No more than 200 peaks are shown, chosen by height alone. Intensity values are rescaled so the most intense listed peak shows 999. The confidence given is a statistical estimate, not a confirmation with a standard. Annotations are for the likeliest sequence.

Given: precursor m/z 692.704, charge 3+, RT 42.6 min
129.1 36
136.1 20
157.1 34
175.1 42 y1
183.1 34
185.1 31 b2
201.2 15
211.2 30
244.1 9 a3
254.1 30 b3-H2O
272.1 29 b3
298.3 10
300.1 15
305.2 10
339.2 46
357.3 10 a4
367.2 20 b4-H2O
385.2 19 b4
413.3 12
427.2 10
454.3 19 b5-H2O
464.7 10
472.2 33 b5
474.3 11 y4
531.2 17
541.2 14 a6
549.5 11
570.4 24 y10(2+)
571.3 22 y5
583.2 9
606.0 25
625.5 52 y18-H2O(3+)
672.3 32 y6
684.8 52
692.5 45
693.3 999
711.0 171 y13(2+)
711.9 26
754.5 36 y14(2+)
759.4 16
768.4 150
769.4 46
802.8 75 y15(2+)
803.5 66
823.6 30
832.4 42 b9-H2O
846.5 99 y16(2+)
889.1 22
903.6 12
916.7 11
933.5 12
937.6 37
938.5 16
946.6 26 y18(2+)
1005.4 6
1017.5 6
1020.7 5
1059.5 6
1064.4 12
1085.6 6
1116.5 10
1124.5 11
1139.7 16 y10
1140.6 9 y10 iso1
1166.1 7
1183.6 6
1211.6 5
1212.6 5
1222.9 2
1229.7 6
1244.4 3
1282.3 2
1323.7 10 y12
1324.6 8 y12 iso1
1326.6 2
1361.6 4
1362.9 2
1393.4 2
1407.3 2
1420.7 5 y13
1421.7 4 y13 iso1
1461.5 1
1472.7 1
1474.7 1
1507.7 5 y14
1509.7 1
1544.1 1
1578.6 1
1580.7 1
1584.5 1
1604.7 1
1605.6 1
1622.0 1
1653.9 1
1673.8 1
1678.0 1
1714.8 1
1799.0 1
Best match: SPSLSPSPPSPIEKTPLGER
Assignment confidence: firm, 99%
Modifications: none
Calculated monoisotopic mass: 2075.0899 Da
Bond coverage: 12 of 19
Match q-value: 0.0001

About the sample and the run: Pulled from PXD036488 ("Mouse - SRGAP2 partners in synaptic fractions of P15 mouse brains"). The sample material stems from Mus musculus. Experimental condition: strain: Swiss; material: brain synaptic membrane fraction; time: postnatal day 15; extract: co-immunoprecipitation, on-bead tryptic digest. Cleaved with trypsin. MS instrument: Orbitrap Fusion | fragmentation: HCD. Low-resolution MS/MS; allow 0.5 m/z on fragment masses.